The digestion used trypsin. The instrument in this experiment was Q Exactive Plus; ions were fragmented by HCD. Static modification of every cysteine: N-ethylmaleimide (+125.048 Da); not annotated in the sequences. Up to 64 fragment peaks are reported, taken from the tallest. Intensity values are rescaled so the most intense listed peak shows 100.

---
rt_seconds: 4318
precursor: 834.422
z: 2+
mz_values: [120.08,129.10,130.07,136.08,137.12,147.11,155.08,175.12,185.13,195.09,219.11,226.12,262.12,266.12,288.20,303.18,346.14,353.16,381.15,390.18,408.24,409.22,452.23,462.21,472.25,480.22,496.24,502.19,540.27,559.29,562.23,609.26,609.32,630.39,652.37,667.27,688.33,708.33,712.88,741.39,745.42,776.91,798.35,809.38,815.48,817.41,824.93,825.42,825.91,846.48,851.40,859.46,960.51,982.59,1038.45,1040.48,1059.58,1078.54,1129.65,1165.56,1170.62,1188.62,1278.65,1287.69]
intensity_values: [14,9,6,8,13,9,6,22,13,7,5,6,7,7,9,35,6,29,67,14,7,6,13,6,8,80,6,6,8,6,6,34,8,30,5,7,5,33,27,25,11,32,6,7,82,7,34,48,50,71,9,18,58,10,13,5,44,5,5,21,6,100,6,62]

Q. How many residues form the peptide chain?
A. The peptide has 16 residues.

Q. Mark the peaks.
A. y1 (175.12); y2 (288.20); y6 (630.39); y7 (745.42); y8 (859.46); y9 (960.51); y10 (1059.58); y11 (1188.62); y12 (1287.69); y13 2+ (712.88); y14 2+ (741.39); y15 2+ (776.91); b4 (381.15); b5 (480.22); b6 (609.26); b7 (708.33); b8 (809.38); b10 (1038.45); y9-NH3 2+ (472.25); y11-H2O (1170.62); a4 (353.16); a5 (452.23); prec-H2O 2+ (825.42); prec-NH3 2+ (825.91); internal GH (195.09); internal AGH (266.12)

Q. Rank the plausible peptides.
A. N[Deamidated]AGHVEVTNDGATILR [almost certain, 99%]

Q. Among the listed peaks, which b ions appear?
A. b4, b5, b6, b7, b8 and b10.